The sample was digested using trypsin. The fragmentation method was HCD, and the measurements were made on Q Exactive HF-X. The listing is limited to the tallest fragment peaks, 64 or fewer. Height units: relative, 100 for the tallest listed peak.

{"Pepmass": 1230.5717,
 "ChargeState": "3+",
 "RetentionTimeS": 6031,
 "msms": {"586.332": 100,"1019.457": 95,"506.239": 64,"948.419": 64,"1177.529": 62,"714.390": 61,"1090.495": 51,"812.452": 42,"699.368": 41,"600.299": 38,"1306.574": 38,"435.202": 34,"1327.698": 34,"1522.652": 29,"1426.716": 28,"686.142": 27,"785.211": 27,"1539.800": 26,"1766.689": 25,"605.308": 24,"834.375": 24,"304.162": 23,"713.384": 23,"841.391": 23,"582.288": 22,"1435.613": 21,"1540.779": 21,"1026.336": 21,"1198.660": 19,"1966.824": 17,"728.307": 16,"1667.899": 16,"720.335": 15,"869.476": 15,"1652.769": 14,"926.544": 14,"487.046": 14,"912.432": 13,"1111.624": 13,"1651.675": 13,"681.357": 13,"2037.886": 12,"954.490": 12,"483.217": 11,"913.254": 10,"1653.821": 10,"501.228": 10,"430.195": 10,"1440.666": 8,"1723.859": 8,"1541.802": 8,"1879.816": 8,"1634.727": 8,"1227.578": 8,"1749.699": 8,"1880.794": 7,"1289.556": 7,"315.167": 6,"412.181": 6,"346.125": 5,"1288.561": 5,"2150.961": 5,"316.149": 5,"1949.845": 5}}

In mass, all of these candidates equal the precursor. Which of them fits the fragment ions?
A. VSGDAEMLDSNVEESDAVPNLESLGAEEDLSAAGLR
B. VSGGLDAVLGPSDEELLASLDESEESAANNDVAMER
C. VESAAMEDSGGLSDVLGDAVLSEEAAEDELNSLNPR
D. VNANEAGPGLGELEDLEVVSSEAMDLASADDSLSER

B fits best. Count the b and y ions that match: 2 for A, 23 for B, 2 for C and 3 for D.

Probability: 99%
Annotated peaks:
304.162 y2
315.167 int. SGGL
316.149 int. SLD
346.125 int. ESE
435.202 y3
501.228 y9-H2O++
506.239 y4
582.288 b7-H2O
600.299 b7
605.308 y5
681.357 b8-H2O
699.368 b8
720.335 y6
812.452 b9
834.375 y7
869.476 b10
948.419 y8
1019.457 y9
1090.495 y10
1177.529 y11
1288.561 y12-H2O
1289.556 y12-NH3
1306.574 y12
1435.613 y13
1522.652 y14
1651.675 y15
1723.859 b18
1749.699 y16-NH3
1879.816 y17
1966.824 y18
2037.886 y19
2150.961 y20